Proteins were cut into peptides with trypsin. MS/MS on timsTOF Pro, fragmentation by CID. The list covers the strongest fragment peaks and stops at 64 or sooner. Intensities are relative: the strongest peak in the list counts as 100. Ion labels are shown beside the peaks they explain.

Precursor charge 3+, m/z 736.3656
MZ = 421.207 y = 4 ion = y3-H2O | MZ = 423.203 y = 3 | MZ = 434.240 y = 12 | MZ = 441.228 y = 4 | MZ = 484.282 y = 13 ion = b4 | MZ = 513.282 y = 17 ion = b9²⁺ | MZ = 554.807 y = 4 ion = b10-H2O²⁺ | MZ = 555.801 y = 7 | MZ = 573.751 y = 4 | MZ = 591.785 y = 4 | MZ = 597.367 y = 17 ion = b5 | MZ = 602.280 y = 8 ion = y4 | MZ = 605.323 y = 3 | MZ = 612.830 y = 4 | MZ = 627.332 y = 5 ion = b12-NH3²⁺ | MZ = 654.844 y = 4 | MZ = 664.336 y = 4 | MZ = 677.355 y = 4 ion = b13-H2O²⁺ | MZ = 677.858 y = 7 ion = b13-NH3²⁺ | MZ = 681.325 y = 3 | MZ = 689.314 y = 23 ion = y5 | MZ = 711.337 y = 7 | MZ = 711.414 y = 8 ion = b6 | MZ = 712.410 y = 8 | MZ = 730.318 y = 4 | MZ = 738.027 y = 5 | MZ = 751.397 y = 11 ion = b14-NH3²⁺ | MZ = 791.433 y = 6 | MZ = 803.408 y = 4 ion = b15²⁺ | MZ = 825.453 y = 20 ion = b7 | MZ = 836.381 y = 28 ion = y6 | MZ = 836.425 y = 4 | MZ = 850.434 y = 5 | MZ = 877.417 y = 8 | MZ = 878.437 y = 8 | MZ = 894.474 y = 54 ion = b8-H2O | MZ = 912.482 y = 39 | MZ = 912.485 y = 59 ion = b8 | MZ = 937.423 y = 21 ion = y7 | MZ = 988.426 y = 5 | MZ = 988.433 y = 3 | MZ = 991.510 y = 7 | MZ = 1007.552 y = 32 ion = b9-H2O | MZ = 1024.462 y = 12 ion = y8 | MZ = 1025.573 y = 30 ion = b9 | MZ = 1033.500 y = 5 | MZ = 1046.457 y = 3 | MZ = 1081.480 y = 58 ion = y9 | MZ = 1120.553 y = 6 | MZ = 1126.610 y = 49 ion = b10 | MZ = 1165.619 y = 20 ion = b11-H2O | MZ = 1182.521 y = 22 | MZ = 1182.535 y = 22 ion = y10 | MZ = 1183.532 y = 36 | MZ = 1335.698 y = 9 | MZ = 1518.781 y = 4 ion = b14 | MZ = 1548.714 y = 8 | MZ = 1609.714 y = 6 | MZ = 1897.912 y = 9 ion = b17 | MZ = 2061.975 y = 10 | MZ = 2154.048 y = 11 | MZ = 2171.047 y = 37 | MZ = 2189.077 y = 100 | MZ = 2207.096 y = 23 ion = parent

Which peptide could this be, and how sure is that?
RIDVLNNSLTGSTFSYEYK (99%)

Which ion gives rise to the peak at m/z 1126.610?
At m/z 1126.610 the ion is b10, which denotes the first 10 residues (RIDVLNNSLT), charge 1+.

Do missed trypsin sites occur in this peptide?
The sequence shows 1: after R1.

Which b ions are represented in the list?
b4, b5, b6, b7, b8, b9, b10, b14, b15 and b17.

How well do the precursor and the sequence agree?
The calculated m/z is 736.3708, so the error is -7.1 ppm.